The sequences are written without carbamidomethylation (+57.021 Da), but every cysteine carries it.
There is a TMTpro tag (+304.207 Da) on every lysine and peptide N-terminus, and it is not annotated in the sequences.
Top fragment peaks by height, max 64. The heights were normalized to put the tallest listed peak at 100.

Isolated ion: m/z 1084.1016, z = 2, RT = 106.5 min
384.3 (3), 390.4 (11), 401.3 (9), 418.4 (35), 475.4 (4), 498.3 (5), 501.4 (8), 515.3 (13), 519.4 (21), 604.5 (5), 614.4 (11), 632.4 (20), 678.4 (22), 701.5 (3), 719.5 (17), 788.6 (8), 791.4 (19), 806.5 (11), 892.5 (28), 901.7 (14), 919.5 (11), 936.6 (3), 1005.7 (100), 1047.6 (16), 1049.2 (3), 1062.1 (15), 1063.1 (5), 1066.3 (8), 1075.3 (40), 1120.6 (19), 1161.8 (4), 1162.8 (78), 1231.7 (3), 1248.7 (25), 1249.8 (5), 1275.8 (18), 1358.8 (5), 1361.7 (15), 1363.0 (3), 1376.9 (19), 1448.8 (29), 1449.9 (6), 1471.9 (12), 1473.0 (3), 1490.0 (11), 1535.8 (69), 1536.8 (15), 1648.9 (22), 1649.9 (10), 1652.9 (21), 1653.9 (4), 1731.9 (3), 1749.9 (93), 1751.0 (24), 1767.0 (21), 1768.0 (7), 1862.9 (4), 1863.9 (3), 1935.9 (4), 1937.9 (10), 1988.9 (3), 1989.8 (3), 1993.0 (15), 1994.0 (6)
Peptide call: ITISSLQDLTLYNPER, probability 99%
Molecular formula: C90[13C]7H160N22[15N]2O31 | Calculated mass: 2166.1857 Da | Precursor mass error: +1.4 ppm | Backbone bonds with an ion: 13 of 15 | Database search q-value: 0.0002 | Neutral mass: 2166.189 Da | Order taken from the database: P14-R16
Annotation:
  384.3 y3-NH3
  390.4 a1
  401.3 y3
  418.4 b1
  498.3 y4-NH3
  501.4 b2-H2O
  515.3 y4
  519.4 b2
  604.5 a3
  614.4 b3-H2O
  632.4 b3
  678.4 y5
  701.5 b4-H2O
  719.5 b4
  788.6 b5-H2O
  791.4 y6
  806.5 b5
  892.5 y7
  901.7 b6-H2O
  919.5 b6
  1005.7 y8
  1047.6 b7
  1075.3 parent-H2O(2+)
  1120.6 y9
  1162.8 b8
  1231.7 y10-NH3
  1248.7 y10
  1249.8 y10 M+1
  1275.8 b9
  1358.8 b10-H2O
  1361.7 y11
  1376.9 b10
  1448.8 y12
  1449.9 y12 M+1
  1471.9 b11-H2O
  1490.0 b11
  1535.8 y13
  1536.8 y13 M+1
  1648.9 y14
  1649.9 y14 M+1
  1652.9 b12
  1653.9 b12 M+1
  1731.9 y15-H2O
  1749.9 y15
  1751.0 y15 M+1
  1767.0 b13
  1768.0 b13 M+1

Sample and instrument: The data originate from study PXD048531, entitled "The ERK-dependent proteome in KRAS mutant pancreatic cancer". Taxon: Homo sapiens. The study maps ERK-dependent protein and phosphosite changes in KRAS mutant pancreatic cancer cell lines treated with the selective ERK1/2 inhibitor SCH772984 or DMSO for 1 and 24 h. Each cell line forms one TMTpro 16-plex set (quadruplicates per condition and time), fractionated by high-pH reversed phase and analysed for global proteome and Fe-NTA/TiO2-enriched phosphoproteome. Recorded for this sample: material: cultured cells; health: pancreatic ductal adenocarcinoma (KRAS mutant); extract: total peptides (global proteome); multiplexed conditions: SCH772984 1 uM vs vehicle (DMSO), 1 h and 24 h; fraction: 16. The digestion used trypsin. The instrument in this experiment was Orbitrap Fusion Lumos; ions were fragmented by CID. MS2 resolution: low (0.5 m/z tolerance).